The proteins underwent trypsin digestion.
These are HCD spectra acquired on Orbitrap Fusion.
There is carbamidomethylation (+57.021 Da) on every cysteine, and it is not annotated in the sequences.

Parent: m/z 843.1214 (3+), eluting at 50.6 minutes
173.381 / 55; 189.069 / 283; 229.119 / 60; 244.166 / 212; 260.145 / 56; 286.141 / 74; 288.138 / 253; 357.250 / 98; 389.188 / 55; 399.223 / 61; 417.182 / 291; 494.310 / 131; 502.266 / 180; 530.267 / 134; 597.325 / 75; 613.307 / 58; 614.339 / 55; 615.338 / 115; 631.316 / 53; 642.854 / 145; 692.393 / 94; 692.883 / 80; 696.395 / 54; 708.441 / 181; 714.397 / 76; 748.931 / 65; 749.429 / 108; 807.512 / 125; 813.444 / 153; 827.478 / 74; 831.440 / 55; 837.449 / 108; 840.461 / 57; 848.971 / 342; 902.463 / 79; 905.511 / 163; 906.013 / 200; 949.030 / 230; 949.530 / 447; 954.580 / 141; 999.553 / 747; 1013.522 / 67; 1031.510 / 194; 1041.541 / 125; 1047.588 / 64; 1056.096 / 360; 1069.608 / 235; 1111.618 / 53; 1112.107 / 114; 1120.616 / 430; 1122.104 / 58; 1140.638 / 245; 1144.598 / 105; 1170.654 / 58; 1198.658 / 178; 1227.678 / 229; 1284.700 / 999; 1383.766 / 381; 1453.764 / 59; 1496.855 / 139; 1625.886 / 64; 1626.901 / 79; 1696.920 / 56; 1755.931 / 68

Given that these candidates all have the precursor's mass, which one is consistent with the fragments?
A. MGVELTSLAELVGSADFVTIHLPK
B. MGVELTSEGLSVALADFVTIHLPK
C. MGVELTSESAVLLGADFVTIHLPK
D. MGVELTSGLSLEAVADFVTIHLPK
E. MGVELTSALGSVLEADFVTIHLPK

A, i.e. MGVELTSLAELVGSADFVTIHLPK.

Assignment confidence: 0.99
Assignments:
189.069,b2
229.119,VE internal
244.166,y2
260.145,a3
286.141,GVE internal
288.138,b3
357.250,y3
389.188,a4
399.223,GVEL internal
417.182,b4
494.310,y4
530.267,b5
613.307,b6-H2O
614.339,y11++
631.316,b6
642.854,y12++
692.393,y13++
708.441,y6
748.931,y14++
749.429,y14++ M+1
807.512,y7
813.444,y15++
831.440,b8
837.449,p-NH3+++
840.461,y16-NH3++
848.971,y16++
902.463,b9
905.511,y17++
906.013,y17++ M+1
949.030,y18++
949.530,y18++ M+1
954.580,y8
999.553,y19++
1031.510,b10
1047.588,y20-NH3++
1056.096,y20++
1069.608,y9
1111.618,y21-H2O++
1112.107,y21-NH3++
1120.616,y21++
1140.638,y10
1144.598,b11
1198.658,y23++
1227.678,y11
1284.700,y12
1383.766,y13
1496.855,y14
1625.886,y15
1626.901,y15 M+1
1696.920,y16